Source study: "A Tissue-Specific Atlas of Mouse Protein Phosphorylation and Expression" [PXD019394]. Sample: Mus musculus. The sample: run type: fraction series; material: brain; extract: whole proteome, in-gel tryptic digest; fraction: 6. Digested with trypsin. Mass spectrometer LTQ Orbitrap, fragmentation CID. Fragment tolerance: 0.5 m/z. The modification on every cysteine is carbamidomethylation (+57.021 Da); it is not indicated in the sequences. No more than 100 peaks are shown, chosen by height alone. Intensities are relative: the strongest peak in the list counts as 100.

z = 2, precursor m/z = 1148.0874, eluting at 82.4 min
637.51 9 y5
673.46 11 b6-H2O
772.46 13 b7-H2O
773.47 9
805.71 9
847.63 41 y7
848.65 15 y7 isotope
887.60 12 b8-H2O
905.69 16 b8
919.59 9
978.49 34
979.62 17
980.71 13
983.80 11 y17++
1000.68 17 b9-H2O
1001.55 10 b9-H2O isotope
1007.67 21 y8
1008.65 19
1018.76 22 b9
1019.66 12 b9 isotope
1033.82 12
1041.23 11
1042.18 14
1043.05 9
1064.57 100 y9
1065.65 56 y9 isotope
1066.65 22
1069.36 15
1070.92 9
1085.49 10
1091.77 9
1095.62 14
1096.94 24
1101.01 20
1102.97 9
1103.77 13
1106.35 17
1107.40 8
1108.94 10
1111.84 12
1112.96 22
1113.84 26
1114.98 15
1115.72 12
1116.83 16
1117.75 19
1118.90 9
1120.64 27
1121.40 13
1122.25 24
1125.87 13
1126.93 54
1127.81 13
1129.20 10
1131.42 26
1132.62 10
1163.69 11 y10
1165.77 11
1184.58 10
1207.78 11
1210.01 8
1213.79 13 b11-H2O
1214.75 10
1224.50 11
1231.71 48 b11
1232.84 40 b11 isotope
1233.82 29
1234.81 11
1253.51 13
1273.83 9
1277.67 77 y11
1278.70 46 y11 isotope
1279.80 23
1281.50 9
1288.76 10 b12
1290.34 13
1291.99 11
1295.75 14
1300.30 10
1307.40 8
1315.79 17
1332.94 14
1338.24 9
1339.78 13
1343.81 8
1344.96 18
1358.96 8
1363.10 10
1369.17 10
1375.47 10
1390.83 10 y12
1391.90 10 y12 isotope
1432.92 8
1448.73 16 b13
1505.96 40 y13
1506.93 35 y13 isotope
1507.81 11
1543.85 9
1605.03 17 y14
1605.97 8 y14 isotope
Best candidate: TIDVDFVDINVGCPIDLVYK
Reliability: almost certain
Modifications: only the fixed ones
Intensity explained: 42%
Cleavages seen: 10 of 19
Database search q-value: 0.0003
From protein: tRNA-dihydrouridine(47) synthase [NAD(P)(+)]-like (Dus3l, Q91XI1)
Residues: 371-390